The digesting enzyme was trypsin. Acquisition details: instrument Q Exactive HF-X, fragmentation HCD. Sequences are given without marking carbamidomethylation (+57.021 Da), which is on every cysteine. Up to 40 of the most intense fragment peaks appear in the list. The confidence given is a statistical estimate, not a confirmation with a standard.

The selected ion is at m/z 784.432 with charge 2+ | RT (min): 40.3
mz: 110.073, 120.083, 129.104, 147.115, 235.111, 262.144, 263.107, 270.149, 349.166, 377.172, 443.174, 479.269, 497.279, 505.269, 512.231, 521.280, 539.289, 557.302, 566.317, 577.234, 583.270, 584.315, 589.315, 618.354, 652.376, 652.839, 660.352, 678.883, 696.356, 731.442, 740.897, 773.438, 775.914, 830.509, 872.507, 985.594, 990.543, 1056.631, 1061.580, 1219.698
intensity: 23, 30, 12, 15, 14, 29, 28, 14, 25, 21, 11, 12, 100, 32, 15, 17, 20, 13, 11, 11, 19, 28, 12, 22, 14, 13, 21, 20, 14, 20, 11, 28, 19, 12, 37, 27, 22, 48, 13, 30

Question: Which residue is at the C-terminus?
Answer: R = arginine.

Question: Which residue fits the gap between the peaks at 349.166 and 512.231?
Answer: Gap: 163.065 | Match: tyrosine (Y) | Residue mass: 163.063

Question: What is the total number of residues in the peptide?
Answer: Peptide length = 15 residues.

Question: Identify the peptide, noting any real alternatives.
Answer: {"PNHYAIVLAAGQGTR": "firm, 99%"}

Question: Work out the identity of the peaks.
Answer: 110.073 is immonium H, 349.166 is b3, 512.231 is b4, 583.270 is b5, 589.315 is y6, 660.352 is y7, 678.883 is y13 2+, 696.356 is b6, 773.438 is y8, 775.914 is prec-NH3 2+, 872.507 is y9, 985.594 is y10, 1056.631 is y11, 1219.698 is y12
Likely interfering peptide: FDENACVIIKDDK [z=2] - 147.115 is y1, 262.144 is y2, 263.107 is b2, 377.172 is y3, 505.269 is y4, 577.234 is b5, 618.354 is y5, 731.442 is y6, 830.509 is y7, 990.543 is y8, 1061.580 is y9